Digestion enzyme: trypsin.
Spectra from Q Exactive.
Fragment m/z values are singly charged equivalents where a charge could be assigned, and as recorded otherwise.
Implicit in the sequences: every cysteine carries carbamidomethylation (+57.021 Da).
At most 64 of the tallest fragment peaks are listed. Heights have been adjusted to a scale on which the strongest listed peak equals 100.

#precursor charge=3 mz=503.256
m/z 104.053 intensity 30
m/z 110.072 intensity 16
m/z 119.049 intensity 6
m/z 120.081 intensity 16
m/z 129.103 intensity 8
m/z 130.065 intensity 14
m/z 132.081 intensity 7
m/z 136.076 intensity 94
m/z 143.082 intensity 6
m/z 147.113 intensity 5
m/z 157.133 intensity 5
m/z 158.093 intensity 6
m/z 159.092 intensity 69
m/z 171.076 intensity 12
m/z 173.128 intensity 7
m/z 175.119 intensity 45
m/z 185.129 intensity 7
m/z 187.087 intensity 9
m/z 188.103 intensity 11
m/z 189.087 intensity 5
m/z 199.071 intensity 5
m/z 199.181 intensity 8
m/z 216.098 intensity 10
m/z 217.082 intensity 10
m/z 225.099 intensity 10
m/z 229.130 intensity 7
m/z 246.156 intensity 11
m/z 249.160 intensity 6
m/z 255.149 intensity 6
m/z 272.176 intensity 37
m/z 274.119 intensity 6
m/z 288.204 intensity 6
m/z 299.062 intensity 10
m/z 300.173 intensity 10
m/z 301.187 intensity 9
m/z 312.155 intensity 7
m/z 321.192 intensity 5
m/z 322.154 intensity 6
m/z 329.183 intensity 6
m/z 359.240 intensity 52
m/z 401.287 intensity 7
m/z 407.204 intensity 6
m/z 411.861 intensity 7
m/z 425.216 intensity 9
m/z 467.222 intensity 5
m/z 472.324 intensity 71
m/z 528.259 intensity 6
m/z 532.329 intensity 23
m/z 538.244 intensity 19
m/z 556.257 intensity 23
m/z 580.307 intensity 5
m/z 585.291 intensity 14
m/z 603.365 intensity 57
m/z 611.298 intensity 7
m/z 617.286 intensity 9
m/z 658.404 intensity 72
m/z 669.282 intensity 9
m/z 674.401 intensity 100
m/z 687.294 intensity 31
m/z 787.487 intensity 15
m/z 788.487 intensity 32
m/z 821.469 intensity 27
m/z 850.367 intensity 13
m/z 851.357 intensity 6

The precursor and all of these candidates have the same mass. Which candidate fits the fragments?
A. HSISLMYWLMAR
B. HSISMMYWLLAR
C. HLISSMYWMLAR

HSISMMYWLLAR, labeled B.

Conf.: 0.99
Peak annotations:
104.053 imm(M)
110.072 imm(H)
136.076 imm(Y)
157.133 internal LA-CO
158.093 y1-NH3
159.092 imm(W)
175.119 y1
185.129 internal LA
225.099 b2
229.130 y2-NH3
246.156 y2
272.176 internal WL-CO
300.173 internal WL
321.192 y5-NH3 2+
359.240 y3
407.204 b4-H2O
425.216 b4
472.324 y4
528.259 a5
538.244 b5-H2O
556.257 b5
658.404 y5
669.282 b6-H2O
687.294 b6
821.469 y6
850.367 b7